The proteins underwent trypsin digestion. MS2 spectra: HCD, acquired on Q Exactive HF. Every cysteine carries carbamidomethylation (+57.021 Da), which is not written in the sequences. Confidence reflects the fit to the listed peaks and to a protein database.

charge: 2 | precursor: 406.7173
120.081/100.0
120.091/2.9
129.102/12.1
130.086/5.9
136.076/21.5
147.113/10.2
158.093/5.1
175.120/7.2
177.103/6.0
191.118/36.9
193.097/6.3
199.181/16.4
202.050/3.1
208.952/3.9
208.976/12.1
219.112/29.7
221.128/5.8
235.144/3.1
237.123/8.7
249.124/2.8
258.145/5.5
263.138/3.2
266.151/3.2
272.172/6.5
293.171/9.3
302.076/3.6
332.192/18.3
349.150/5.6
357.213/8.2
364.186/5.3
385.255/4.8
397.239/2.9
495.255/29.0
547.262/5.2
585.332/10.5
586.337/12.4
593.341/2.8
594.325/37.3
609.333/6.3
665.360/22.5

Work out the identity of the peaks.
147.113 -> y1 +K, 332.192 -> y3 +GQ, 495.255 -> y4 +Y, 594.325 -> y5 +V, 665.360 -> y6 +A, 219.112 -> b2 +FA, 129.102 -> y1-H2O, 130.086 -> y1-NH3, 258.145 -> y2-NH3, 191.118 -> a2, 235.144 -> int VY-CO, 263.138 -> int VY, 349.150 -> int YGQ, 120.081 -> immonium F, 136.076 -> immonium Y

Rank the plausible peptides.
FAVYGQK
Certainty: almost certain, 99%

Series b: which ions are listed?
b2.

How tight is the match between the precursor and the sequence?
The error is -3.4 ppm, given a calculated m/z of 406.7187.

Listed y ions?
y1, y3, y4, y5 and y6.